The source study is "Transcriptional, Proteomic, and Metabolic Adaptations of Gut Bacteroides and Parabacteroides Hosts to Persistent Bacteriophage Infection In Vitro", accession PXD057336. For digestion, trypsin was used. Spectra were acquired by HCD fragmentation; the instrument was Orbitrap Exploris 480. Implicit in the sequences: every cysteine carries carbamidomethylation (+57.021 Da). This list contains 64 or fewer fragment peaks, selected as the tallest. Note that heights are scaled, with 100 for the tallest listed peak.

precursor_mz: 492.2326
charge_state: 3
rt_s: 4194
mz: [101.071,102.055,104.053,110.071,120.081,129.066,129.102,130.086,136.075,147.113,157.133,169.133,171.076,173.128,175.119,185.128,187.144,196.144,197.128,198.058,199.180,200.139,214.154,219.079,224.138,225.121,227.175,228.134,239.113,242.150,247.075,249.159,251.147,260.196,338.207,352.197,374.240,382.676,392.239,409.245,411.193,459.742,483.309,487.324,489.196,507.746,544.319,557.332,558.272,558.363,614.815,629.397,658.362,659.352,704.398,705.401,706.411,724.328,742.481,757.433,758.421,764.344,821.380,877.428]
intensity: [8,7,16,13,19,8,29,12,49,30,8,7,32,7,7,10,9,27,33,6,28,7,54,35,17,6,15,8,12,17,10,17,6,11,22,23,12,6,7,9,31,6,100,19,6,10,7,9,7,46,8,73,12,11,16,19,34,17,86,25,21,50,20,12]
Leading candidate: DMITHIPFDEEK
Reliability: 0.99
Also possible: nothing close
Elemental formula: C65H99N15O22S | Explained intensity: 20% | Bonds covered: 6 of 11 | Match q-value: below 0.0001
Explained peaks:
- Imm-E, 102.055
- Imm-M, 104.053
- Imm-H, 110.071
- Imm-F, 120.081
- y1-H2O, 129.102
- y1-NH3, 130.086
- y1, 147.113
- a2, 219.079
- b2, 247.075
- y6^2, 382.676
- y8^2, 507.746
- y9^2, 558.272
- y10^2, 614.815
- y6, 764.344
- y7, 877.428
Another precursor seems to contribute: QILAALNIK (2+, m/z 492.32): b2 242.150, y2 260.196, y3 374.240, y4 487.324, y5 558.363, y6 629.397, y7 742.481